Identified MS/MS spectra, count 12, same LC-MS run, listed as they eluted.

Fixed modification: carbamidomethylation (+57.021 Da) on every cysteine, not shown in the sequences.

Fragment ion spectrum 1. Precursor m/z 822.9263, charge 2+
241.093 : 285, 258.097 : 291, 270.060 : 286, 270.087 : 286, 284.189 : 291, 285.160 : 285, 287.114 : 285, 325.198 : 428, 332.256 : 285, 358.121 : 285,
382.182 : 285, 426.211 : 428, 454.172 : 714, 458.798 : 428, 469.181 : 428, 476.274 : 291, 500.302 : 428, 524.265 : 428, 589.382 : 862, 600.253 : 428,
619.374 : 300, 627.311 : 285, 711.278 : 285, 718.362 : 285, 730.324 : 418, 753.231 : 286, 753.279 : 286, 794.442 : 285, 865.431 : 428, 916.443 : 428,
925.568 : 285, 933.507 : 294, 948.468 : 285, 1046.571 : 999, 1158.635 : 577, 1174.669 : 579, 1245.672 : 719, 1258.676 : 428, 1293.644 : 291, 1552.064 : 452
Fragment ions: 476.274 is y4+ | 589.382 is y5+ +L | 933.507 is y8+ +SQE | 1046.571 is y9+ +I | 1174.669 is y10+ +Q | 1245.672 is y11+ +A | 285.160 is b3+ +LGN | 916.443 is y8-NH3+ | 382.182 is b4-H2O+
Proposed peptide: LGNDAQISQELTVEK, probability 0.90
Modifications: none
Molecular formula: C69H117N19O27
Calculated mass: 1643.8366 Da
Precursor mass error: +0.9 ppm
Share of listed intensity explained: 30%
Source protein: DUF642 domain-containing protein (COLO4_31082, A0A1R3H5N5)
Organism: Corchorus olitorius
Order not shown by the fragments: L1-N3, S8-E10, T12-K15

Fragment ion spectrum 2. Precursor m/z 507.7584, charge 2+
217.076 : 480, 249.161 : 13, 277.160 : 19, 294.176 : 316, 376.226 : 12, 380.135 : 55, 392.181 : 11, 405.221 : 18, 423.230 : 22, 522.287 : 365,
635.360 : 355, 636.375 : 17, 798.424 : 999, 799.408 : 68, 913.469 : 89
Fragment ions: 294.176 is y2+ +FK | 423.230 is y3+ +E | 522.287 is y4+ +V | 635.360 is y5+ +L | 798.424 is y6+ +Y | 913.469 is y7+ +D | 217.076 is b2+ +TD | 380.135 is b3+ +Y | 277.160 is y2-NH3+ | 405.221 is y3-H2O+
Proposed peptide: TDYLVEFK, probability 0.99
Modifications: none
Molecular formula: C48H71N9O15
Calculated mass: 1013.5070 Da
Precursor mass error: -4.6 ppm
Share of listed intensity explained: 96%
Source protein: Leucine-rich repeat-containing N-terminal plant-type domain-containing protein (COLO4_30249, A0A1R3H9S0)
Organism: Corchorus olitorius
Order not shown by the fragments: F7-K8

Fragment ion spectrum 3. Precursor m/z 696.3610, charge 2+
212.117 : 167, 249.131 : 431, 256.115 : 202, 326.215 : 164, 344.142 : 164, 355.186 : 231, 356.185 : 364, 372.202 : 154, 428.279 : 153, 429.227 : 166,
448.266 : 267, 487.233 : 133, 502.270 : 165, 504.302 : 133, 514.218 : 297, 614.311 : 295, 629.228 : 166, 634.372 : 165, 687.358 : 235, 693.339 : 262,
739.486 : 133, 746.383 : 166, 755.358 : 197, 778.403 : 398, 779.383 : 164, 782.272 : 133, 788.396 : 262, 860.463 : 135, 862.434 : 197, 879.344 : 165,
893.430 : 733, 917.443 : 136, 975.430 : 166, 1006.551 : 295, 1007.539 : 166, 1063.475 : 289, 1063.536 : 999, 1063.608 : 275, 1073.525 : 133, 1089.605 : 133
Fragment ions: 448.266 is y4+ | 778.403 is y7+ +SGW | 893.430 is y8+ +D | 1063.536 is y10+ +GL | 614.311 is b7+ | 687.358 is p-H2O++
Proposed peptide: AGTVGLDSGWSITK, probability 0.90
Modifications: none
Molecular formula: C61H98N16O21
Calculated mass: 1390.7092 Da
Precursor mass error: -1.3 ppm
Share of listed intensity explained: 31%
Source protein: FAS1 domain-containing protein (COLO4_35983, A0A1R3GBI6)
Organism: Corchorus olitorius
Order not shown by the fragments: A1-V4, G5-L6, S8-W10, S11-K14

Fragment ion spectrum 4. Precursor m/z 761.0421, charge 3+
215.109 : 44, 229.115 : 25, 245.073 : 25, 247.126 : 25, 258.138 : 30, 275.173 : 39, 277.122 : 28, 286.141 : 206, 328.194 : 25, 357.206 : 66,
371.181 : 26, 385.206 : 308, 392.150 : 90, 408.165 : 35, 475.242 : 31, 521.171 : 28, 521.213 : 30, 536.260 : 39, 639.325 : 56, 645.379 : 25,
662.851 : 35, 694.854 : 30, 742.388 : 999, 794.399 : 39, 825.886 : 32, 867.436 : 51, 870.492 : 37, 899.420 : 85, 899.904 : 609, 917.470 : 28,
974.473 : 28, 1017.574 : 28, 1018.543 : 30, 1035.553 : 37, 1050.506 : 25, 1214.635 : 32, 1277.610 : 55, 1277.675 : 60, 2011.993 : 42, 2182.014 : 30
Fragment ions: 275.173 is y2+ +QK | 475.242 is y4+ +AE | 645.379 is y6+ +GL | 742.388 is y7+ +P | 870.492 is y8+ +K | 1017.574 is y9+ +M[Oxidation] | 1277.675 is y11+ +PY | 639.325 is y11++ | 825.886 is y14++ +EDE | 899.420 is y15++ +F | 2011.993 is y17+ +DV | 2182.014 is y19+ +GL | 385.206 is b4+ | 258.138 is y2-NH3+ | 229.115 is y4-H2O++ | 694.854 is y12-H2O++ | 357.206 is a4+ | 245.073 is internal ED | 277.122 is internal FE | 286.141 is internal GLD | 392.150 is internal FED | 408.165 is internal PYM[Oxidation] | 536.260 is internal PYM[Oxidation]K
Proposed peptide: VGLDVFEDEPYM[Oxidation]KPGLAEQK, probability 0.99
Modifications: oxidation on M12
Molecular formula: C102H157N23O34S
Calculated mass: 2280.0984 Da
Precursor mass error: +2.7 ppm
Share of listed intensity explained: 67%
Source protein: D-isomer specific 2-hydroxyacid dehydrogenase, NAD-binding protein (COLO4_17344, A0A1R3JD42)
Organism: Corchorus olitorius
Order not shown by the fragments: G2-L3, E7-E9, P10-Y11, G15-L16, A17-E18, Q19-K20

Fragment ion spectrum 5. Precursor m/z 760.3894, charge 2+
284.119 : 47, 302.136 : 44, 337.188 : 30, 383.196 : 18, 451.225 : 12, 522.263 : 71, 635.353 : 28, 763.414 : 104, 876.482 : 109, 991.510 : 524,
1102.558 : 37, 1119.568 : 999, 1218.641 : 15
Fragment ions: 451.225 is y3+ +FER | 522.263 is y4+ +A | 635.353 is y5+ +L | 763.414 is y6+ +Q | 876.482 is y7+ +L | 991.510 is y8+ +D | 1119.568 is y9+ +Q | 1218.641 is y10+ +V | 302.136 is b3+ +EAT | 1102.558 is y9-NH3+ | 284.119 is b3-H2O+ | 383.196 is b4-H2O+
Proposed peptide: EATVQDLQLAFER, probability 0.99
Modifications: none
Molecular formula: C66H106N18O23
Calculated mass: 1518.7678 Da
Precursor mass error: -2.4 ppm
Share of listed intensity explained: 99%
Source protein: Amidase (COLO4_17269, A0A1R3JDF8)
Organism: Corchorus olitorius
Order not shown by the fragments: E1-T3, F11-R13

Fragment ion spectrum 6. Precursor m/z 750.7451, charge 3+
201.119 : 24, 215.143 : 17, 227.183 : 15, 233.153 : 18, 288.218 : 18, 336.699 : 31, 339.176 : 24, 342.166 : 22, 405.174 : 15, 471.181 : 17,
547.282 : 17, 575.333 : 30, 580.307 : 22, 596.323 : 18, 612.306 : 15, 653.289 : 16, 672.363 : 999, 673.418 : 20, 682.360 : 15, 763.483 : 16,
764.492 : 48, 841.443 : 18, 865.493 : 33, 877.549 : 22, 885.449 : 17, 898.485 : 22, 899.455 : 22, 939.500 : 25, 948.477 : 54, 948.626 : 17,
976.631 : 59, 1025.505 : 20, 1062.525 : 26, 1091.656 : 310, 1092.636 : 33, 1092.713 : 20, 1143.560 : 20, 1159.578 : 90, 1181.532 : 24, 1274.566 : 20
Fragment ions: 575.333 is y5+ | 672.363 is y6+ +P | 336.699 is y6++ | 948.477 is y8+ +FE | 1062.525 is y9+ +N | 1159.578 is y10+ +P | 580.307 is y10++ | 1274.566 is y11+ +D | 227.183 is b2+ +LL | 764.492 is b7+ | 877.549 is b8+ +L | 976.631 is b9+ +V | 1091.656 is b10+ +D | 948.626 is a9+
Proposed peptide: LLLRPGNLVDPNFEPGTELR, probability 0.90
Modifications: none
Molecular formula: C101H164N28O30
Calculated mass: 2249.2168 Da
Precursor mass error: -1.5 ppm
Share of listed intensity explained: 77%
Source protein: NEDD8-activating enzyme E1 catalytic subunit (COLO4_26630, A0A1R3HV98)
Organism: Corchorus olitorius
Order not shown by the fragments: L3-N7, F13-E14, G16-R20

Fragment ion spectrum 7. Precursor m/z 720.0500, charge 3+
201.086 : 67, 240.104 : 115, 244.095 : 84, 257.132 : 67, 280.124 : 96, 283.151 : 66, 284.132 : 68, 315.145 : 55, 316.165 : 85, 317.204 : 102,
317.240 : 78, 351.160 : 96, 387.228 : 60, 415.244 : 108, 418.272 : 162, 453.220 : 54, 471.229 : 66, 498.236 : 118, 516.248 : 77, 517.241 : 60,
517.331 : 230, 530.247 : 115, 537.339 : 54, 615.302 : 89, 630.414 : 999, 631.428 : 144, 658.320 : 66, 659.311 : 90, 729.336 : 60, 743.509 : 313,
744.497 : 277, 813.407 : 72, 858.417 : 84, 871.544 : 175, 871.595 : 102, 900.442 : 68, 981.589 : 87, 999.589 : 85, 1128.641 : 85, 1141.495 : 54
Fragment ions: 317.204 is y3+ +GIK | 418.272 is y4+ +T | 517.331 is y5+ +V | 630.414 is y6+ +L | 743.509 is y7+ +I | 871.544 is y8+ +Q | 999.589 is y9+ +Q | 1128.641 is y10+ +E | 201.086 is b2+ +EA | 516.248 is b5+ +PAF | 615.302 is b6+ +V | 858.417 is b8+ +DQ | 981.589 is y9-H2O+ | 813.407 is y15-NH3++ | 280.124 is b3-H2O+ | 351.160 is b4-H2O+ | 498.236 is b5-H2O+ | 1141.495 is b11-H2O+ | 244.095 is internal DQ | 316.165 is internal PAF | 658.320 is internal PAFVDQ | 631.428 is y6+ isotope
Proposed peptide: EAPAFVDQATEQQILVTGIK, probability 0.99
Modifications: none
Molecular formula: C96H156N24O32
Calculated mass: 2157.1317 Da
Precursor mass error: -1.7 ppm
Share of listed intensity explained: 68%
Source protein: ATP synthase subunit beta (COLO4_06025, A0A1R3KP70)
Organism: Corchorus olitorius
Order not shown by the fragments: E1-A2, P3-F5, D7-Q8, A9-T10, G18-K20

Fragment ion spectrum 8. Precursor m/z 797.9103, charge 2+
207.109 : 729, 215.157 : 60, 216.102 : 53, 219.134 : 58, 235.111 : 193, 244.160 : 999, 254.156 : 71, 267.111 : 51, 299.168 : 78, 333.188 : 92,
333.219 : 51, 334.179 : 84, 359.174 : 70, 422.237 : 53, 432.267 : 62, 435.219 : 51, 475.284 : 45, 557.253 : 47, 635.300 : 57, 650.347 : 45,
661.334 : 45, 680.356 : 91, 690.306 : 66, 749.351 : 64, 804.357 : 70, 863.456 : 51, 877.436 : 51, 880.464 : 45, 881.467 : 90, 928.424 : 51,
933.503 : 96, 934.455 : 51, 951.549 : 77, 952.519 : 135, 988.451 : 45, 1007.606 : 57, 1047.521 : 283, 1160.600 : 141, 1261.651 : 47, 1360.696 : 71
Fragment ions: 244.160 is y2+ +PK | 635.300 is y5+ +EFD | 749.351 is y6+ +N | 933.503 is y8+ +AL | 1047.521 is y9+ +N | 1160.600 is y10+ +L | 1261.651 is y11+ +T | 1360.696 is y12+ +V | 235.111 is b2+ +SF | 334.179 is b3+ +V | 435.219 is b4+ +T | 207.109 is a2+ | 299.168 is internal LNA
Proposed peptide: SFVTLNALNEFDPK, probability 0.99
Modifications: none
Molecular formula: C73H111N17O23
Calculated mass: 1593.8039 Da
Precursor mass error: +1.4 ppm
Share of listed intensity explained: 63%
Source protein: Eukaryotic translation initiation factor 3 subunit D (COLO4_31457, A0A1R3H4F0)
Organism: Corchorus olitorius
Order not shown by the fragments: S1-F2, A7-L8, E10-D12, P13-K14

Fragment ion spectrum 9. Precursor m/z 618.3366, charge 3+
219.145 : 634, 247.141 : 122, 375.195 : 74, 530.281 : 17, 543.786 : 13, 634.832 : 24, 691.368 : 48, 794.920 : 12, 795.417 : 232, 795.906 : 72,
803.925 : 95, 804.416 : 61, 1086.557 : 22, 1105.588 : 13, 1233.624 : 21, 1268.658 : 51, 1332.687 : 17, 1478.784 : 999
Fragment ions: 1105.588 is y9+ | 1268.658 is y10+ +Y | 634.832 is y10++ | 691.368 is y11++ +L | 1478.784 is y12+ +P | 803.925 is y13++ +Q | 247.141 is b2+ +FV | 375.195 is b3+ +Q | 804.416 is b13++ | 794.920 is y13-H2O++ | 795.906 is b13-NH3++ | 219.145 is a2+
Proposed peptide: FVQPLYQAIRDEFVK, probability 0.90
Modifications: none
Molecular formula: C88H133N21O23
Calculated mass: 1851.9883 Da
Precursor mass error: -0.2 ppm
Share of listed intensity explained: 87%
Source protein: Peptidase A1 (COLO4_35212, A0A1R3GHT0)
Organism: Corchorus olitorius
Order not shown by the fragments: F1-V2, Q7-F13, V14-K15

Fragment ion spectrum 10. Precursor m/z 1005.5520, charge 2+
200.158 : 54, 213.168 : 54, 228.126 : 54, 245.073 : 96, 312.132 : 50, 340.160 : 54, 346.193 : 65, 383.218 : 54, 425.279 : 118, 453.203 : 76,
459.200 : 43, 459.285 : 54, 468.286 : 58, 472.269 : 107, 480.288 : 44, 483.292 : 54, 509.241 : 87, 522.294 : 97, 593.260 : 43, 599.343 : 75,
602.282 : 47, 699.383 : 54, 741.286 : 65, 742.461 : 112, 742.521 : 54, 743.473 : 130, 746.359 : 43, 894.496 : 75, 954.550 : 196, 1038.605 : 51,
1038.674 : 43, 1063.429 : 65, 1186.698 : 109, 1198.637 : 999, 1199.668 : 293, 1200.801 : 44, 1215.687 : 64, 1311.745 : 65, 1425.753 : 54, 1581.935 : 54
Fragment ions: 346.193 is y3+ +NGR | 459.285 is y4+ +I | 742.461 is y7+ +GLI | 954.550 is y9+ +PD | 1198.637 is y11+ +PF | 1311.745 is y12+ +L | 1425.753 is y13+ +N | 1581.935 is y15+ +GV | 699.383 is b7+ | 1038.605 is b10-H2O+ | 472.269 is internal NLPF
Proposed peptide: LLDSGVNLPFPDGLIINGR, probability 0.90
Modifications: none
Molecular formula: C91H148N24O27
Calculated mass: 2009.0946 Da
Precursor mass error: -2.6 ppm
Share of listed intensity explained: 46%
Source protein: Multicopper oxidase, type 1 (COLO4_31793, A0A1R3H3K4)
Organism: Corchorus olitorius
Order not shown by the fragments: L1-S4, G5-V6, P9-F10, P11-D12, G13-I15, N17-R19

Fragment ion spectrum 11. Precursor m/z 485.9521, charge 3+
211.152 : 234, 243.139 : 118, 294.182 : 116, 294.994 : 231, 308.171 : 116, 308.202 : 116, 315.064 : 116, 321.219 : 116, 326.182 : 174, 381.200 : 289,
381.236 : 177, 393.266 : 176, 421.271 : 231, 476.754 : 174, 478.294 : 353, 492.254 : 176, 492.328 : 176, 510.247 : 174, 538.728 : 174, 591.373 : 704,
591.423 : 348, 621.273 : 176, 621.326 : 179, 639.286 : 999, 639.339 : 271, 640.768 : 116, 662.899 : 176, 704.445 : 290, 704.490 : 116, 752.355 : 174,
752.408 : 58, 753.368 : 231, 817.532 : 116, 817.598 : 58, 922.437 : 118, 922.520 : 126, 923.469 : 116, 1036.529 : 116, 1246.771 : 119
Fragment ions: 294.182 is y2+ +FK | 381.200 is y3+ +S | 510.247 is y4+ +E | 639.286 is y5+ +E | 752.408 is y6+ +I | 922.520 is y8+ +GL | 211.152 is b2+ +IP | 308.202 is b3+ +P | 421.271 is b4+ +I | 591.373 is b6+ +IG | 704.490 is b7+ +L | 817.532 is b8+ +I | 492.254 is y4-H2O+ | 621.273 is y5-H2O+ | 662.899 is y12-H2O++ | 478.294 is internal PPIIG
Proposed peptide: IPPIIGLIEESFK, probability 0.99
Modifications: none
Molecular formula: C70H114N14O19
Calculated mass: 1454.8385 Da
Precursor mass error: -2.7 ppm
Share of listed intensity explained: 52%
Source protein: Type I phosphodiesterase/nucleotide pyrophosphatase/phosphate transferase (COLO4_18210, A0A1R3J9Z4)
Organism: Corchorus olitorius
Order not shown by the fragments: I1-P2, F12-K13

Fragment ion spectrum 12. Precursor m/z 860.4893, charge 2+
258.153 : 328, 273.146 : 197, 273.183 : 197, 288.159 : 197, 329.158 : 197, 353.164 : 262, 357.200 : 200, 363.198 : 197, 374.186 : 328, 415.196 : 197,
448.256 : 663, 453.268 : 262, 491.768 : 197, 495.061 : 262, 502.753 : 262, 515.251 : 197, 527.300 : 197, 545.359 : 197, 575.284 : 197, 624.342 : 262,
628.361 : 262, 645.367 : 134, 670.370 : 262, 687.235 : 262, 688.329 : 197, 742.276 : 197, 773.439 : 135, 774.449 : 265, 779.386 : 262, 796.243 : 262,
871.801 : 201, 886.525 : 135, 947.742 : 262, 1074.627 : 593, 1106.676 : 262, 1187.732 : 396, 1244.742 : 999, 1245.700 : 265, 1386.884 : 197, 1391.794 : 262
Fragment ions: 545.359 is y4+ | 773.439 is y6+ +VE | 886.525 is y7+ +L | 1074.627 is y9+ +ST | 1187.732 is y10+ +I | 1244.742 is y11+ +G | 1391.794 is y12+ +F | 515.251 is b6-H2O+ | 628.361 is b7-H2O+ | 415.196 is internal VEW
Proposed peptide: VATGFGISTLVEWVLK, probability 0.90
Modifications: none
Molecular formula: C82H130N18O22
Calculated mass: 1718.9607 Da
Precursor mass error: +1.9 ppm
Share of listed intensity explained: 31%
Source protein: Cytosol aminopeptidase domain-containing protein (COLO4_18809, A0A1R3J7R5)
Organism: Corchorus olitorius
Order not shown by the fragments: V1-G4, S8-T9, V11-E12, W13-K16

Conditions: Species of origin: Corchorus olitorius. Recorded for this sample: strain: O-4; material: seedling. Peptides were produced with trypsin as the protease. Run on TripleTOF 6600.